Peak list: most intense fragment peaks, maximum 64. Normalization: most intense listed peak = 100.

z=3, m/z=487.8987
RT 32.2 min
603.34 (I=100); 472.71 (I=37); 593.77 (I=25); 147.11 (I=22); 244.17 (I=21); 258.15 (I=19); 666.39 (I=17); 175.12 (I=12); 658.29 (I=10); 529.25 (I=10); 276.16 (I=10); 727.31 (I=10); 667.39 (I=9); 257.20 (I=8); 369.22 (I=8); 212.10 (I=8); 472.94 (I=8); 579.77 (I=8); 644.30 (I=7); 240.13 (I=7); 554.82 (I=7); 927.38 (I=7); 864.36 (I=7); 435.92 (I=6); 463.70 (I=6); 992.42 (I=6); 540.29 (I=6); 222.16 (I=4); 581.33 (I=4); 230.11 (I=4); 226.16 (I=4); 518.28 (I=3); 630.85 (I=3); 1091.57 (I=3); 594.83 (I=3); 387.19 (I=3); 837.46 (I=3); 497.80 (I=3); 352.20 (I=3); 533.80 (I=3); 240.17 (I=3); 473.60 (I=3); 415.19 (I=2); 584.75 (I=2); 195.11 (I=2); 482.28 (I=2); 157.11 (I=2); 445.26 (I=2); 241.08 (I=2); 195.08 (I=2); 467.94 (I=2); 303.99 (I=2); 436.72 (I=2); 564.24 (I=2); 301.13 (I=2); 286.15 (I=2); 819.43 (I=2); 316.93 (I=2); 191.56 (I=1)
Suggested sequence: ERREEEDIEEK
Confidence in the match: 99%
Formula: C58H96N18O26
Precursor mass error: -0.0 ppm
Bond coverage: 6 of 10
Protein: Protein diaphanous homolog 3 (DIAPH3, Q9NSV4)
Species: Homo sapiens
Observed mass: 1460.674 Da
Stretches of unproven order: E1-R2, R3-E6
Peak labels: 147.11 y1, 276.16 y2, 518.28 y4, 286.15 b2, 415.19 b6++, 472.71 b7++, 529.25 b8++, 593.77 b9++, 658.29 b10++, 258.15 y2-H2O, 387.19 y3-H2O, 579.77 y9-H2O++, 927.38 b7-NH3, 463.70 b7-H2O++

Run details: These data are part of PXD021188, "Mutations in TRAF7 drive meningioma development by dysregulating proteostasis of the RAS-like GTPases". In terms of species, the sample is from Homo sapiens. Conditions of this sample: material: primary meningeal cells; extract: tryptic digest, total proteome. Digestion was done with trypsin. The measurements were made on Q Exactive HF.